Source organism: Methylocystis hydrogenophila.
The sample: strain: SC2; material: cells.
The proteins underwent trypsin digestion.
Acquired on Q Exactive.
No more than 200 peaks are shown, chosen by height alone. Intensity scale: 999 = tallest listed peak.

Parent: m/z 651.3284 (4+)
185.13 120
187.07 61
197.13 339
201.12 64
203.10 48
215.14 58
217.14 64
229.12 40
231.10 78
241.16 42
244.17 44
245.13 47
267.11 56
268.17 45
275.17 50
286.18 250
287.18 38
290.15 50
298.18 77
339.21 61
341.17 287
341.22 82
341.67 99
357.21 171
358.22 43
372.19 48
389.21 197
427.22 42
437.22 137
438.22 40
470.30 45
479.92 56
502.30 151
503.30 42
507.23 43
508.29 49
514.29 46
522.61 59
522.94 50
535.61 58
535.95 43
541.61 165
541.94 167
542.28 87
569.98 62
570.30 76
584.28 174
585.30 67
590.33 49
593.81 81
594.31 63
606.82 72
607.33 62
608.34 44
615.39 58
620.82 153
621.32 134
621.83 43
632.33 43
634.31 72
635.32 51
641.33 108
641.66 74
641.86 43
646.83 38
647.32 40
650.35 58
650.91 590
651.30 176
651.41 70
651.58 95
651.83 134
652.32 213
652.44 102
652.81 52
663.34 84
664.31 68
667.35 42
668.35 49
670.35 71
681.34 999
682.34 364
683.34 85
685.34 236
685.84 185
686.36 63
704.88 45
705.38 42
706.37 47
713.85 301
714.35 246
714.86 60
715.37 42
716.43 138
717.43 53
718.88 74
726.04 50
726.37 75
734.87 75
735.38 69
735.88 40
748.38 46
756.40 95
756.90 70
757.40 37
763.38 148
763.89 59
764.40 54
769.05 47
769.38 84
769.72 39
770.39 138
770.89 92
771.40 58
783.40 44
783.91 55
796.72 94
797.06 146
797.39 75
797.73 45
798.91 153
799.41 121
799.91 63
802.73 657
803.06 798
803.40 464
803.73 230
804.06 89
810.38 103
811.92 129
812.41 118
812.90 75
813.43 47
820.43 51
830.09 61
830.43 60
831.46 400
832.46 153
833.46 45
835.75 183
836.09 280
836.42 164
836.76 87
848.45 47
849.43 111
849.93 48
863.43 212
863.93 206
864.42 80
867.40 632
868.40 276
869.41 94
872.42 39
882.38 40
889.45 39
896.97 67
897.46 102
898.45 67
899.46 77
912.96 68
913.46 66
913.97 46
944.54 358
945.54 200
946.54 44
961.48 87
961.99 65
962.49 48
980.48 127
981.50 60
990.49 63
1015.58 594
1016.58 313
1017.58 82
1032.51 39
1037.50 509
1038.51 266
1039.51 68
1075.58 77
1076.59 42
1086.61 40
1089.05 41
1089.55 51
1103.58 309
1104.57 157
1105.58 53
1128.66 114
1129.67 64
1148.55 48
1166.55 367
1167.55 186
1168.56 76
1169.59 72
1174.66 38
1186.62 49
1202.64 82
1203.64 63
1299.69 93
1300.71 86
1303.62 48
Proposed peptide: PVTELYRPETLHEGLGEPFFDR
Probability correct: 99%
Modified residues: none
Calculated mass: 2601.2864 Da
Mass error: -0.7 ppm
From protein: Protein nucleotidyltransferase YdiU (ydiU, A0A3G8M1X1)
Position in protein: 2-23
Neutral mass: 2601.284 Da
Stretches of unproven order: L5-R7, P8-T10, D21-R22
Ion assignments:
m/z 681.34: y5
m/z 803.06: y20+++ 13C
m/z 802.73: y20+++
m/z 867.40: y7
m/z 1037.50: y9
m/z 803.40: y20+++ 13C2
m/z 1166.55: y10
m/z 682.34: y5 13C
m/z 197.13: b2
m/z 341.17: y5++
m/z 836.09: y21+++ 13C
m/z 868.40: y7 13C
m/z 1038.51: y9 13C
m/z 803.73: y20+++ 13C3
m/z 863.43: y15-H2O++
m/z 863.93: y15-H2O++ 13C
m/z 1167.55: y10 13C
m/z 835.75: y21+++
m/z 584.28: y4
m/z 541.94: b14+++ 13C
m/z 541.61: b14+++
m/z 836.42: y21+++ 13C2
m/z 437.22: y3
m/z 811.92: b14++
m/z 980.48: y8
m/z 641.33: b17+++
m/z 810.38: y6
m/z 897.46: b16++ 13C
m/z 341.67: y5++ 13C
m/z 869.41: y7 13C2
m/z 1299.69: b11
m/z 542.28: b14+++ 13C2
m/z 961.48: b17++
m/z 836.76: y21+++ 13C3
m/z 1300.71: b11 13C
m/z 683.34: y5 13C2
m/z 593.81: b10++
m/z 864.42: y15-H2O++ 13C2
m/z 231.10: internal-TE
m/z 298.18: b3
m/z 1168.56: y10 13C2
m/z 726.37: y18+++ 13C
m/z 718.88: b12++
m/z 641.66: b17+++ 13C
m/z 1169.59: b10-NH3
m/z 664.31: y5-NH3
m/z 1039.51: y9 13C2
m/z 896.97: b16++
m/z 585.30: b10-NH3++
m/z 201.12: internal-VT
m/z 217.14: internal-PF-CO
m/z 594.31: b10++ 13C
m/z 187.07: internal-EG
m/z 981.50: y8 13C
m/z 522.61: b13+++
m/z 215.14: internal-TL
m/z 267.11: internal-HE
m/z 783.91: b13++ 13C
m/z 522.94: b13+++ 13C
m/z 290.15: y2
m/z 726.04: y18+++
m/z 1186.62: b10
m/z 203.10: internal-TE-CO
m/z 1148.55: y10-H2O
m/z 1303.62: y11
m/z 769.05: y19+++
m/z 245.13: internal-PF
m/z 783.40: b13++
m/z 507.23: internal-PFFD
m/z 427.22: b4
m/z 438.22: y3 13C
m/z 872.42: y15++
m/z 646.83: p-H2O++++
Apparently also in the isolation window: TAIALDTILNQK (2+), giving y2 275.17, b3 286.18, b4 357.21, y3 389.21, b5 470.30, y4 502.30, y5 615.39, y6 716.43, y7 831.46, y8 944.54, y9 1015.58, y10 1128.66